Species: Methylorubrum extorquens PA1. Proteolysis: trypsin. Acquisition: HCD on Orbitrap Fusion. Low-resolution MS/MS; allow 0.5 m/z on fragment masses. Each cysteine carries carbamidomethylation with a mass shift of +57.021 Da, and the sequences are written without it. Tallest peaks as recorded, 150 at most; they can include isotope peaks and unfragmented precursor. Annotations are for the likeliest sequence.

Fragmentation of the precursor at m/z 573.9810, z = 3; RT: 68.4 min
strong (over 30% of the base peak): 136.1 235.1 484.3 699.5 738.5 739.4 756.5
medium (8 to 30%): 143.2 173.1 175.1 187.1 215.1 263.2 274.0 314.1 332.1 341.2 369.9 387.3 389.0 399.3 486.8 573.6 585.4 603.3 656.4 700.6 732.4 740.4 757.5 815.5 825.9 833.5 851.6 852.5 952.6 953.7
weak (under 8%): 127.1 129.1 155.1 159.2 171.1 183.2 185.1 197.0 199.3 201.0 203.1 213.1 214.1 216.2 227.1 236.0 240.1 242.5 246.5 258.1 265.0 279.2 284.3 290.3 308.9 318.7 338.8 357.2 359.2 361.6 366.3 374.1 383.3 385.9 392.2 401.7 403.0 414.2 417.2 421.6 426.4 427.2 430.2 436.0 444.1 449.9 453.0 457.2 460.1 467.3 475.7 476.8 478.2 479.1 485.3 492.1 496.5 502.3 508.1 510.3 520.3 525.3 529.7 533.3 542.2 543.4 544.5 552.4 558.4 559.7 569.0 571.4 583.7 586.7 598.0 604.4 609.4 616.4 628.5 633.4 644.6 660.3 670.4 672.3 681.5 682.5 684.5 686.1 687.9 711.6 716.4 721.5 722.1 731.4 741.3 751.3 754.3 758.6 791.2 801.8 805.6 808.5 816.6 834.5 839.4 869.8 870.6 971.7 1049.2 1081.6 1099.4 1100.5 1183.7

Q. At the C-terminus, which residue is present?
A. Arginine, R.

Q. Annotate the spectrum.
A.
* 175.1 = y1 +R
* 387.3 = y3 +LV
* 484.3 = y4 +P
* 585.4 = y5 +T
* 699.5 = y6 +N
* 756.5 = y7 +G
* 263.2 = b2 +VY
* 520.3 = b5 +GSI
* 681.5 = y6-H2O
* 738.5 = y7-H2O
* 952.6 = y9-H2O
* 603.3 = b6-H2O
* 732.4 = b7-H2O
* 833.5 = b8-H2O
* 235.1 = a2
* 136.1 = immonium Y
* 485.3 = y4 13C
* 700.6 = y6 13C
* 757.5 = y7 13C
* 834.5 = b8-H2O 13C
* 953.7 = y9-H2O 13C

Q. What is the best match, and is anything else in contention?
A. VYGSITETIGNTPLVR
P(correct): 99%

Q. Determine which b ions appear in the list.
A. b2 and b5.

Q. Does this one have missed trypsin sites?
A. Missed cleavages: none.

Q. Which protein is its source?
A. cysteine synthase (BK022_11395, A0A1S1P688), residues 18 to 33 (other genes whose proteins hold it: 1).

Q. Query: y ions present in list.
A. y1, y3, y4, y5, y6 and y7.